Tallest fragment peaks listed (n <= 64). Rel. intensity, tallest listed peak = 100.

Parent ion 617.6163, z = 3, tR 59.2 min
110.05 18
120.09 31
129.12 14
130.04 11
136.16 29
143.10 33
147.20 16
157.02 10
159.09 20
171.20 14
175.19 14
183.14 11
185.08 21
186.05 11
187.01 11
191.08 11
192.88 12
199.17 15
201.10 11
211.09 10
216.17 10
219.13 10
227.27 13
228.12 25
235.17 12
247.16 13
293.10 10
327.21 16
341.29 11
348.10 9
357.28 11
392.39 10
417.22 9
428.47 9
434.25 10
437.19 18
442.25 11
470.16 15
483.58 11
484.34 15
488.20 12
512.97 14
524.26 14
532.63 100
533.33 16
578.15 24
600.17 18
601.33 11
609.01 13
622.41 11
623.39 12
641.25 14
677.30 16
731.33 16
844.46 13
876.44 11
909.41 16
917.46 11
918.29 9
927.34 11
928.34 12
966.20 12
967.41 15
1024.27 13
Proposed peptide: AVHEFGWPSYVDDNSK
Confidence in the match: very high, 99%
Modified residues: none | Error: -0.0 ppm | Explained intensity: 29% | Cleavages seen: 8 of 15 | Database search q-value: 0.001 | From protein: Tail assembly-like protein (SPN3US_0157, G5DEQ0) | Location: 141-156 | Organism: Salmonella phage | Measured neutral mass: 1849.827 Da
Annotated peaks: 147.20 (y1) | 348.10 (y3) | 578.15 (y5) | 677.30 (y6) | 927.34 (y8) | 512.97 (y9++) | 437.19 (b4) | 219.13 (b4++) | 641.25 (b6) | 129.12 (y1-H2O) | 216.17 (y2-H2O) | 143.10 (a2) | 110.05 (imm(H)) | 120.09 (imm(F)) | 136.16 (imm(Y)) | 159.09 (imm(W))

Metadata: The sample was obtained from Salmonella phage SPN3US. Recorded for this sample: material: cells; medium: M9CA medium with glucose. For digestion, trypsin was used. The peptides were measured on Orbitrap Fusion Lumos. The fragment scans are low resolution (about ±0.5 m/z).